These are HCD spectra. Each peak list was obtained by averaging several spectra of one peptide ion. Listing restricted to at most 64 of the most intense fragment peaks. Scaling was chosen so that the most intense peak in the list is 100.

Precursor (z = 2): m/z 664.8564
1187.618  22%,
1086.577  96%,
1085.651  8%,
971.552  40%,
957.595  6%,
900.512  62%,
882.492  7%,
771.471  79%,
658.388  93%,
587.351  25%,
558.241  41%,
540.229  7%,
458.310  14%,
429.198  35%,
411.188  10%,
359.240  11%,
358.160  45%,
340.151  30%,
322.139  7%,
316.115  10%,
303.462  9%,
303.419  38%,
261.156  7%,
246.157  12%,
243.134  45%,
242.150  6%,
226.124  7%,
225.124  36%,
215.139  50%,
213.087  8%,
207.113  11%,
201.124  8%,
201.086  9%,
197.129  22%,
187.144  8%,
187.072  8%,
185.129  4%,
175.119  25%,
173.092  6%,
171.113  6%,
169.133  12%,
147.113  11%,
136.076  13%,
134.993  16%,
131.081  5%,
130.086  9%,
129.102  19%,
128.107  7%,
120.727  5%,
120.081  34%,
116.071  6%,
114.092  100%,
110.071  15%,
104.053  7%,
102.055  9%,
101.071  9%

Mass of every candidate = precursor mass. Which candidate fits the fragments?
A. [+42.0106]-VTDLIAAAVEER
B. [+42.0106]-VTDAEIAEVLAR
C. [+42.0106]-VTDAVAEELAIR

[+42.0106]-VTDAEIAEVLAR, listed as B. Matched fragment ions of the b and y series: 6 for A, 15 for B and 9 for C.

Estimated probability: 99%
What each peak is: 102.06 is immonium E, 114.09 is a1, 173.09 is int. AE-CO, 175.12 is y1, 185.13 is int. IA, 187.07 is int. DA, 201.09 is int. AE, 215.14 is a2, 225.12 is b2-H2O, 226.12 is b2-H2O M+1, 243.13 is b2, 246.16 is y2, 316.12 is int. DAE, 340.15 is b3-H2O, 358.16 is b3, 359.24 is y3, 411.19 is b4-H2O, 429.20 is b4, 458.31 is y4, 540.23 is b5-H2O, 558.24 is b5, 587.35 is y5, 658.39 is y6, 771.47 is y7, 900.51 is y8, 971.55 is y9, 1086.58 is y10, 1187.62 is y11